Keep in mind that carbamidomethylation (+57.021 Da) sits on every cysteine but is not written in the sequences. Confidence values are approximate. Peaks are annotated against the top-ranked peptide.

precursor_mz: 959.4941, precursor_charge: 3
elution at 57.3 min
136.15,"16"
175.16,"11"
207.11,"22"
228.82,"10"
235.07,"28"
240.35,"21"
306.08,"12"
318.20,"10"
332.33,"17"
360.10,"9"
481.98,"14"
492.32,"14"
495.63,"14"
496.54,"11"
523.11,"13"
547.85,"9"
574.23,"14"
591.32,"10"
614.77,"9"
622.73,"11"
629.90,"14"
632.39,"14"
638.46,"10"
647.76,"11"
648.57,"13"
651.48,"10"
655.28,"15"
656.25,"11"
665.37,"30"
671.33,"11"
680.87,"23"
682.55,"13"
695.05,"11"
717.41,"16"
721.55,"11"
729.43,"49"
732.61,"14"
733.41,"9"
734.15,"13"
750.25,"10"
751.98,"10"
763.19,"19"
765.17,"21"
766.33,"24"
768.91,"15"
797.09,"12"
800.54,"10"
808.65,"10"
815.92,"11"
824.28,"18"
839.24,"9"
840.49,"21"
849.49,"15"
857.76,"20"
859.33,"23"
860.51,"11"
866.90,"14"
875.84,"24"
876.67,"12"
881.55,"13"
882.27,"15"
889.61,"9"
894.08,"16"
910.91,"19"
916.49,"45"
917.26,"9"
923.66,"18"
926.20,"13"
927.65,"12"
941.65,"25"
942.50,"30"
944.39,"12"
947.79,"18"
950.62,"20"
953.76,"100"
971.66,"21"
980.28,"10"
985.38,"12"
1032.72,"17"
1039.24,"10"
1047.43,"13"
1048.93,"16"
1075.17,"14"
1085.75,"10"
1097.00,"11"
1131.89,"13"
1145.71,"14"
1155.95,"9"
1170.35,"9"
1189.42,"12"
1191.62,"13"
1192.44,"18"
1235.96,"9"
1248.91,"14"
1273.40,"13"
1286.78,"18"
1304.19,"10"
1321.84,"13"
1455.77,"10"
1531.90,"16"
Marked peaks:
| m/z | ion |
|---|---|
| 332.33 | y3 +GQK |
| 632.39 | y5 +HY |
| 729.43 | y6 +P |
| 971.66 | y8 +KN |
| 1235.96 | y22++ |
| 1321.84 | y24++ +AT |
| 235.07 | b2 +AY |
| 306.08 | b3 +A |
| 1032.72 | b10 |
| 1145.71 | b11 +L |
| 629.90 | b12++ +L |
| 665.37 | b13++ +A |
| 1531.90 | b15 +SD |
| 1191.62 | b22++ |
| 1273.40 | b23++ +Y |
| 207.11 | a2 |
| 136.15 | immonium Y |
Top candidate: AYATGPDKDLLLASDFNIKNPHYGQK
Confidence: near certain, 98%
Mods: none | Molecular formula: C130H198N34O40 | Error: +3.5 ppm | Share of listed intensity explained: 20% | Observed mass: 2875.460 Da

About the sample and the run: Sample from Methylorubrum extorquens PA1. Sample details: strain: PA1; material: bacterial cells. The protease here was trypsin. The mass spectrometer used was Orbitrap Fusion, with HCD as the fragmentation method. Fragments were measured at unit resolution, so match them within 0.5 m/z.